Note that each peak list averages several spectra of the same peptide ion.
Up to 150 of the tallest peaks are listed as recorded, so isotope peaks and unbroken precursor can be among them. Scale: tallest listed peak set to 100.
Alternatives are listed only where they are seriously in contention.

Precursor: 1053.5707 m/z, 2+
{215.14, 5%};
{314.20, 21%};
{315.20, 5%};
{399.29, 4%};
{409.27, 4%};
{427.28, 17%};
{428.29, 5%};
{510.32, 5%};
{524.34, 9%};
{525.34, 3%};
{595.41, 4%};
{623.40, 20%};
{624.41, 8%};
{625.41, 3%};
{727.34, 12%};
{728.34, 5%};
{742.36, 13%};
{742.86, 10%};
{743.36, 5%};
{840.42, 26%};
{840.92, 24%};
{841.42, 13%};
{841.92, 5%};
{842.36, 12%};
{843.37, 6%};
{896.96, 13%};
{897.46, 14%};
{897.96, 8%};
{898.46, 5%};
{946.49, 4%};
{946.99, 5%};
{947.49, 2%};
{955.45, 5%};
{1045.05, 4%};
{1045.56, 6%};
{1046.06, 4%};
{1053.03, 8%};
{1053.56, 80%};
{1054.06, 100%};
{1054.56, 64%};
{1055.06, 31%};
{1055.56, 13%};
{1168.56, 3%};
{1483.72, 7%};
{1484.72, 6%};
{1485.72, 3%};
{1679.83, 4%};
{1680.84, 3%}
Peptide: TLVLPVPAFNVIN(+0.98)GGSHAGNK
ID confidence: 0.90
Formula: C95H152N26O28
Matched intensity: 96%
Cleavages seen: 9 of 20
Protein: Enolase 1 (ENO1, P26301)
Organism: Zea mays
Peaks accounted for: precursor^2 iso1 at 1054.06; precursor^2 at 1053.56; precursor^2 iso2 at 1054.56; precursor^2 iso3 at 1055.06; y17^2 at 840.42; y17^2 iso1 at 840.92; b3 at 314.20; b6 at 623.40; b4 at 427.28; y18^2 iso1 at 897.46; y18^2 at 896.96; y17^2 iso2 at 841.42; y15^2 at 742.36; y8 at 727.34; y9 at 842.36; y15^2 iso1 at 742.86; b5 at 524.34; b6 iso1 at 624.41; y18^2 iso2 at 897.96; y15 at 1483.72; y9 iso1 at 843.37; precursor-17^2 iso1 at 1045.56; y15 iso1 at 1484.72; y15^2 iso2 at 743.36; b2 at 215.14; b3 iso1 at 315.20; y8 iso1 at 728.34; b4 iso1 at 428.29; y19^2 iso1 at 946.99; y17^2 iso3 at 841.92; y18^2 iso3 at 898.46; y10 at 955.45; precursor-17^2 at 1045.05; b4-18 at 409.27; y19^2 at 946.49; precursor-17^2 iso2 at 1046.06; a6 at 595.41; a4 at 399.29; y17 at 1679.83; b5 iso1 at 525.34; y17 iso1 at 1680.84; y15 iso2 at 1485.72; y12 at 1168.56; b6 iso2 at 625.41; y19^2 iso2 at 947.49

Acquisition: The sample was taken from Zea mays. Fragmentation was carried out by CID.